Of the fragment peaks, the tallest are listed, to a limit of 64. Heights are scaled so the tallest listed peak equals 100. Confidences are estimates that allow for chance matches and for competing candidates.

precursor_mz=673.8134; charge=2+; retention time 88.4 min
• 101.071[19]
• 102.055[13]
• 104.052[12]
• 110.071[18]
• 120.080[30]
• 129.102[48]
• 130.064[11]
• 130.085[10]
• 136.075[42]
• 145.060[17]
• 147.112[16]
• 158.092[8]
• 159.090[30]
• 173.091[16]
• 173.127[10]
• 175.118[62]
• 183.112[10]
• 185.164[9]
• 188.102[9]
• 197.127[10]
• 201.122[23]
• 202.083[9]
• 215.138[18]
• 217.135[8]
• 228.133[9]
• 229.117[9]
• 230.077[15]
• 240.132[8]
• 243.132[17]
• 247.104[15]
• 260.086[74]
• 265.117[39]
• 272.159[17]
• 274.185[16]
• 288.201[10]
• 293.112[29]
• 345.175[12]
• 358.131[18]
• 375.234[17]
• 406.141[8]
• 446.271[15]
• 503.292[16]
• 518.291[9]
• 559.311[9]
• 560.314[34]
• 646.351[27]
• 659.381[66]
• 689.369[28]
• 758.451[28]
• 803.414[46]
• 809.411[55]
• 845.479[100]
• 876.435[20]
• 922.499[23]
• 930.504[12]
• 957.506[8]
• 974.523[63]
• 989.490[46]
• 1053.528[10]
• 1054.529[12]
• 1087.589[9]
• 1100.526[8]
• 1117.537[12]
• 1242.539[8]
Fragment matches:
175.12,y1
288.20,y2
375.23,y3
503.29,y4
689.37,y5
803.41,y6
989.49,y7
1117.54,y8
230.08,b2
358.13,b3
158.09,y1-NH3
1100.53,y8-NH3
202.08,a2
101.07,imm(Q)
159.09,imm(W)
Match: NDQWNWQSIR (99%)
Calculated mass: 1345.6163 Da
Intensity explained: 24%
Cleavages seen: 8 of 9
Organism: Mytilus edulis
Neutral mass: 1345.612 Da
Order not shown by the fragments: N1-D2
Likely interfering peptide: SGDLESVVNGTIR, 2+, precursor 673.85. Ions: b2 145.06, b3 260.09, y4 446.27, y5 560.31, y6 659.38, y7 758.45, y8 845.48, y9 974.52

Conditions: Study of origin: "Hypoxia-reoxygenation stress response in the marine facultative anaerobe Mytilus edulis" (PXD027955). Taxon: Mytilus edulis. The sample: material: digestive gland mitochondria; extract: phosphoprotein enrichment; treatment: hypoxia-reoxygenation (10 min anoxia, 15 min reoxygenation). Enzyme used for proteolysis: trypsin. Instrument used: Q Exactive.